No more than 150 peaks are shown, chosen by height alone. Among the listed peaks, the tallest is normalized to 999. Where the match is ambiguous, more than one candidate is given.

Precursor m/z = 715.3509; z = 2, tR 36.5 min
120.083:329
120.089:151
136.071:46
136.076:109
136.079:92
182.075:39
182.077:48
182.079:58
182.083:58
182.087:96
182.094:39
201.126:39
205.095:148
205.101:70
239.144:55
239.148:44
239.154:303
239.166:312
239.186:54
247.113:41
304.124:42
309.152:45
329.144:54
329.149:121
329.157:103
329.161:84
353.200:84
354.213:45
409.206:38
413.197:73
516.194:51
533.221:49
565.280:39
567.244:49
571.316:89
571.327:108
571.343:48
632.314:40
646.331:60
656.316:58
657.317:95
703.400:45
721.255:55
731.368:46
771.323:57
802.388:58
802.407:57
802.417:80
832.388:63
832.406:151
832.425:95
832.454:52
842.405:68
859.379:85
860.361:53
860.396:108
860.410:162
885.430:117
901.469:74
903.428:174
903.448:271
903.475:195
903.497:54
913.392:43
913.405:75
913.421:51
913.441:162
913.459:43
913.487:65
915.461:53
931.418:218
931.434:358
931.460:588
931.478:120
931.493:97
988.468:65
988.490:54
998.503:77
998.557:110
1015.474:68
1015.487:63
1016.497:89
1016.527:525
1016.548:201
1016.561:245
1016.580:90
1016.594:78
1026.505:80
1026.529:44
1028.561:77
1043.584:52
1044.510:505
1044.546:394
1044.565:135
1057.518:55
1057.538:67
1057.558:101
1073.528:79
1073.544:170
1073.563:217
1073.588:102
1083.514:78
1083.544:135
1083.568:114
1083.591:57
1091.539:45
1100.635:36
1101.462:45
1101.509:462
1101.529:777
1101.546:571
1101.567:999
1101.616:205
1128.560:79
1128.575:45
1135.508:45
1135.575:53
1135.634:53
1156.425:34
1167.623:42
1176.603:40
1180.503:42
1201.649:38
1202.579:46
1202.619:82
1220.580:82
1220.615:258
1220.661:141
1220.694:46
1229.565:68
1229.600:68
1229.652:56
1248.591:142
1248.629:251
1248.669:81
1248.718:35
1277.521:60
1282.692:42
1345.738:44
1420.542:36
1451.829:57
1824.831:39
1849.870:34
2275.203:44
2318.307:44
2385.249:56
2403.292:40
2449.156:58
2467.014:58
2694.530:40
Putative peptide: EATLRCWALGFY
Match confidence: 99%
Not ruled out: none
Mods: none
Calculated mass: 1428.6860 Da
Error: +0.9 ppm
Bonds covered: 9 of 11
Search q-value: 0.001
Residues whose order the peaks leave open: E1-A2, C6-W7
Identified fragments:
m/z 182.083: y1
m/z 329.149: y2
m/z 859.379: y7
m/z 1015.487: y8
m/z 1128.560: y9
m/z 1229.600: y10
m/z 571.316: b5
m/z 860.410: b7
m/z 931.434: b8
m/z 1044.546: b9
m/z 1101.546: b10
m/z 1248.629: b11
m/z 656.316: b6-H2O
m/z 657.317: b6-NH3
m/z 329.157: b6-NH3++
m/z 842.405: b7-H2O
m/z 913.441: b8-H2O
m/z 1026.505: b9-H2O
m/z 1083.544: b10-H2O
m/z 832.406: a7
m/z 903.448: a8
m/z 1016.527: a9
m/z 1073.563: a10
m/z 1220.615: a11
m/z 120.083: Imm-F
m/z 136.076: Imm-Y

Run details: The sample was taken from Homo sapiens. Experimental condition: run type: fraction series; strain: IHW09004; material: HLA-homozygous B lymphoblastoid cells; medium: RPMI with 15% fetal bovine serum and sodium pyruvate; extract: HLA-DQ-bound peptides (SPVL3 antibody affinity eluate); fraction: RP-HPLC fraction 26. No protease was used to prepare these peptides. Spectra from TripleTOF 5600.